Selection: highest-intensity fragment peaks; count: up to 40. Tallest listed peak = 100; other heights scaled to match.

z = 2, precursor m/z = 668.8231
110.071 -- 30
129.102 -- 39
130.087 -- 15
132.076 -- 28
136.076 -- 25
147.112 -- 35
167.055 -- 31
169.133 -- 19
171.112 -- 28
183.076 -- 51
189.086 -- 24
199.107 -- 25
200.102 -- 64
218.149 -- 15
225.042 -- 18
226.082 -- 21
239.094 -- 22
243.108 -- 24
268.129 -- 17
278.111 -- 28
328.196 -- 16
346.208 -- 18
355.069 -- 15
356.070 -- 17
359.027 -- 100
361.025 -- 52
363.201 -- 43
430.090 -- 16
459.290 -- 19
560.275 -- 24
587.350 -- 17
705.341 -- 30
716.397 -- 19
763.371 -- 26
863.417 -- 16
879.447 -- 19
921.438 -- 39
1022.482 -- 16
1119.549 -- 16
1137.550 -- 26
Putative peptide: AQEEYEQIQAK
Probability: 0.99
PTMs: none
Molecular formula: C57H89N15O22
Precursor error: +0.7 ppm
Intensity explained: 36%
Protein: Thyroid transcription factor 1-associated protein 26 (CCDC59, Q9P031)
Protein's organism: Homo sapiens
Order taken from the database: A1-Q2
Peak annotations:
- y1, 147.112
- y2, 218.149
- y3, 346.208
- y4, 459.290
- y5, 587.350
- y6, 716.397
- y7, 879.447
- y9, 1137.550
- b2, 200.102
- y1-H2O, 129.102
- y1-NH3, 130.087
- y3-H2O, 328.196
- y9-H2O++, 560.275
- b2-NH3, 183.076
- imm. Y, 136.076

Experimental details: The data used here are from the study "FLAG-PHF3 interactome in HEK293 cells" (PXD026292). The biological source of the sample is Homo sapiens. Experimental condition: strain: HEK293T; material: cells (anti-FLAG immunoprecipitate); treatment: empty vector control; time: 48 h after transfection; extract: glycine eluate, trypsin digest. The sample was digested using trypsin. Fragmentation: HCD; instrument: Q Exactive.